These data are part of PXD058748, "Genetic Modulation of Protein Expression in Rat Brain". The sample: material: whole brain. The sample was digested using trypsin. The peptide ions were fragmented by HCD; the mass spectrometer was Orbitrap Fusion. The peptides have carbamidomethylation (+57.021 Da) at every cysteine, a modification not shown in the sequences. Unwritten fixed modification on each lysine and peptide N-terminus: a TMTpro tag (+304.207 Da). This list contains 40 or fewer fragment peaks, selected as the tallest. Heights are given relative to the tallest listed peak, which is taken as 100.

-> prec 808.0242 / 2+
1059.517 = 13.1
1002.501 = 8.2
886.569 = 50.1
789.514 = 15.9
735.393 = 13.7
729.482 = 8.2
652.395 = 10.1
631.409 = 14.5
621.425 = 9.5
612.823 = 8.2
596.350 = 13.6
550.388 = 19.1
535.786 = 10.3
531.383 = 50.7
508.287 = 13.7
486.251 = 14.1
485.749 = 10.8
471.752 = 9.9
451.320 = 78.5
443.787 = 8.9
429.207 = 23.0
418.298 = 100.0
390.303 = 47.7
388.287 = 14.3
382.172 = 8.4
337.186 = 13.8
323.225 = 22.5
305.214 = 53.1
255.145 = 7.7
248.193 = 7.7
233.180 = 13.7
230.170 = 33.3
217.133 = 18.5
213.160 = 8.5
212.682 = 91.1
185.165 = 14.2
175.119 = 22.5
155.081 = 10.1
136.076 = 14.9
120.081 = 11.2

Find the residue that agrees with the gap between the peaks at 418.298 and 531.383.
The difference is 113.085, which corresponds to leucine or isoleucine (L/I), residue mass 113.084.

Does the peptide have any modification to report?
Modifications to report: none.

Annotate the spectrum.
451.32 y_1+ +K | 550.39 y_2+ +V | 621.43 y_3+ +A | 789.51 y_5+ +PA | 886.57 y_6+ +P | 443.79 y_6++ | 418.30 b_1+ +I | 531.38 b_2+ +L | 729.48 b_4+ +PT | 390.30 a_1+ | 337.19 int PPAA | 305.21 intact tag

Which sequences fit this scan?
#1 ILPTPPAAVK	firm